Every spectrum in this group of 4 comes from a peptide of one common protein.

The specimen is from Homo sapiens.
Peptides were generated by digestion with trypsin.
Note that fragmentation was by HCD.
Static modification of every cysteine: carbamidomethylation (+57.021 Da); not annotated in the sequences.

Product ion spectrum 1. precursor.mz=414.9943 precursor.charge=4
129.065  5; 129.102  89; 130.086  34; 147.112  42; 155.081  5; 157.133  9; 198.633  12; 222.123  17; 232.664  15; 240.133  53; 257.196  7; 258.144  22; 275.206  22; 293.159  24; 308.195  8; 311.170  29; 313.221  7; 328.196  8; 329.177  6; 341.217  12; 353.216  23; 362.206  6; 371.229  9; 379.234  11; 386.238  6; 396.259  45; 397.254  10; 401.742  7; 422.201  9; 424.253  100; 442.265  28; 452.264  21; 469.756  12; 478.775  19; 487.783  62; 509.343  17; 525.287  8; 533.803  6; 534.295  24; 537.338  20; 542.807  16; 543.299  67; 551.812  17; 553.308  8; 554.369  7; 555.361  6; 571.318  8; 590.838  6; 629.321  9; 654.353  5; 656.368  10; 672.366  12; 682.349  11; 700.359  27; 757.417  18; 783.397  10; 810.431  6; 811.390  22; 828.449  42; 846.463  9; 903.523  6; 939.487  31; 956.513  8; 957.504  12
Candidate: EKAILQATLREEKK, 0.99
Fragment ions: 129.102 (y1-H2O); 130.086 (y1-NH3); 147.112 (y1); 240.133 (b2-H2O); 257.196 (y2-H2O); 258.144 (b2); 275.206 (y2); 311.170 (b3-H2O); 313.221 (int(KAI)); 329.177 (b3); 386.238 (y3-H2O); 401.742 (y6++); 424.253 (b4-H2O); 442.265 (b4); 452.264 (y7++); 478.775 (y8-H2O++); 487.783 (y8++); 537.338 (b5-H2O); 542.807 (y9-H2O++); 543.299 (y9-NH3++); 551.812 (y9++); 672.366 (y5-NH3); 903.523 (y7)

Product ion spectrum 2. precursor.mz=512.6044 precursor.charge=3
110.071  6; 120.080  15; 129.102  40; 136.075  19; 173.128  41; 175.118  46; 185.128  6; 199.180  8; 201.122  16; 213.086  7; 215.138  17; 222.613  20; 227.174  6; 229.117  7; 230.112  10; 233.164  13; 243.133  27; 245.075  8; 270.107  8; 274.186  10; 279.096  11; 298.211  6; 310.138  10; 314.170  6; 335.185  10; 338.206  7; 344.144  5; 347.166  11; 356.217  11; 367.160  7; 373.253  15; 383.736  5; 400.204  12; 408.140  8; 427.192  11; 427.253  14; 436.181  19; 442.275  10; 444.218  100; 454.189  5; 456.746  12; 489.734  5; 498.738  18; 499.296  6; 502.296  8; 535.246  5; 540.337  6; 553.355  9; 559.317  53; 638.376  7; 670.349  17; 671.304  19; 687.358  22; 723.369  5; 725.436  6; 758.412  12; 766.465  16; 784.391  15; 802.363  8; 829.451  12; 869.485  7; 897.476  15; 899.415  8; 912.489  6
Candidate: IEILAPPN(+0.98)GSVPGDR, 0.99
Fragment ions: 175.118 (y1); 215.138 (a2); 222.613 (y4++); 243.133 (b2); 270.107 (int(PN(+0.98)G)); 298.211 (int(ILA)); 310.138 (int(PPN(+0.98))); 338.206 (b3-H2O); 347.166 (y3); 356.217 (b3); 367.160 (int(PPN(+0.98)G)); 427.192 (y4-NH3); 427.253 (int(EILA)); 444.218 (y4); 454.189 (int(PPN(+0.98)GS)); 489.734 (y10-H2O++); 498.738 (y10++); 540.337 (b5); 802.363 (y8); 899.415 (y9)
Another precursor seems to contribute: SLYDEVAAQGEVVR, 3+, precursor 512.59. Ions: 201.122 (b2); 274.186 (y2); 373.253 (y3); 502.296 (y4); 559.317 (y5); 758.412 (y7); 829.451 (y8)

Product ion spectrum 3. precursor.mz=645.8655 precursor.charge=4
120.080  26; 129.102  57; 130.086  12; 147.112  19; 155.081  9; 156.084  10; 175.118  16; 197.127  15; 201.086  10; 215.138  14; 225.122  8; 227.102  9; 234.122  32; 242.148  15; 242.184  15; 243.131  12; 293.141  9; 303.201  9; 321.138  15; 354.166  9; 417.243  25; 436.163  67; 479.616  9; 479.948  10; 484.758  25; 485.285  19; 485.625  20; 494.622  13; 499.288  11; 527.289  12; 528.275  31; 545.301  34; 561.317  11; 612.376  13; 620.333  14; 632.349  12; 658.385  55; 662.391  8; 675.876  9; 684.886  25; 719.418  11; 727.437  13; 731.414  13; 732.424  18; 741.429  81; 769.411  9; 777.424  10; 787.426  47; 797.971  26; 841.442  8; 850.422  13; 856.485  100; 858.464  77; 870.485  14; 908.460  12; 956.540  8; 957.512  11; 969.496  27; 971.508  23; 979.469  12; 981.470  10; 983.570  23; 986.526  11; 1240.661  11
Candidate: LKKEIEELKQELIQAEIQNGVK, 0.99
Fragment ions: 129.102 (y1-H2O); 130.086 (y1-NH3); 147.112 (y1); 201.086 (int(AE)); 215.138 (int(EI-CO)); 225.122 (int(EI-H2O)); 242.148 (int(IQ)); 242.184 (b2); 243.131 (int(EI)); 303.201 (y3); 417.243 (y4); 484.758 (y9-H2O++); 494.622 (b12+++); 499.288 (int(ELKQ)); 528.275 (y5-NH3); 545.301 (y5); 658.385 (y6); 675.876 (b11-H2O++); 684.886 (b11++); 732.424 (b12-H2O++); 741.429 (b12++); 769.411 (y7-H2O); 787.426 (y7); 797.971 (b13++); 841.442 (y8-NH3); 858.464 (y8); 870.485 (b7); 969.496 (y9-NH3); 983.570 (b8); 986.526 (y9)

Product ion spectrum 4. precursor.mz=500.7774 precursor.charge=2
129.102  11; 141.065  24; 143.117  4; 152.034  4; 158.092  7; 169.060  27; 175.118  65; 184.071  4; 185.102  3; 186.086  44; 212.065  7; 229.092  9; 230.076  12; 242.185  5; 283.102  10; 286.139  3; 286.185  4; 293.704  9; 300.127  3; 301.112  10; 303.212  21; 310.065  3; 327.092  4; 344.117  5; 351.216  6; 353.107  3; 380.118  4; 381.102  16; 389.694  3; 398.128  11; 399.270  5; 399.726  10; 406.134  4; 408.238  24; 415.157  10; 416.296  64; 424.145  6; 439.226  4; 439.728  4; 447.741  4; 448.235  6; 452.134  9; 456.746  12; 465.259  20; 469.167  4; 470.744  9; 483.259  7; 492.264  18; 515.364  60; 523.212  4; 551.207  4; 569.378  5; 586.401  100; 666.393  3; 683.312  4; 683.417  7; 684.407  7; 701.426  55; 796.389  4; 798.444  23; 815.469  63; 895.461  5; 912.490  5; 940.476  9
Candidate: ANNDAVLKR, 0.99
Fragment ions: 158.092 (a2); 169.060 (b2-NH3); 175.118 (y1); 186.086 (b2); 229.092 (int(NN)); 230.076 (int(ND)); 242.185 (int(LK)); 283.102 (b3-NH3); 286.139 (int(DAV)); 286.185 (y2-NH3); 293.704 (y5++); 300.127 (b3); 301.112 (int(NDA)); 303.212 (y2); 344.117 (int(NND)); 351.216 (y6++); 398.128 (b4-NH3); 399.270 (y3-NH3); 399.726 (y7-NH3++); 408.238 (y7++); 415.157 (b4); 416.296 (y3); 456.746 (y8-NH3++); 465.259 (y8++); 469.167 (b5-NH3); 492.264 (precursor-NH3++); 515.364 (y4); 569.378 (y5-NH3); 586.401 (y5); 683.417 (y6-H2O); 684.407 (y6-NH3); 701.426 (y6); 798.444 (y7-NH3); 815.469 (y7); 912.490 (y8-NH3)

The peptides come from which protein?
Aminoacyl tRNA synthase complex-interacting multifunctional protein 1 (AIMP1, Q12904).

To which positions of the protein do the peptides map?
ANNDAVLKR (2-10), EKAILQATLREEKK (34-47), LKKEIEELKQELIQAEIQNGVK (55-76), IEILAPPNGSVPGDR (236-250).

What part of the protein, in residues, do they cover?
Sequence coverage is 19% (60 of 312 residues).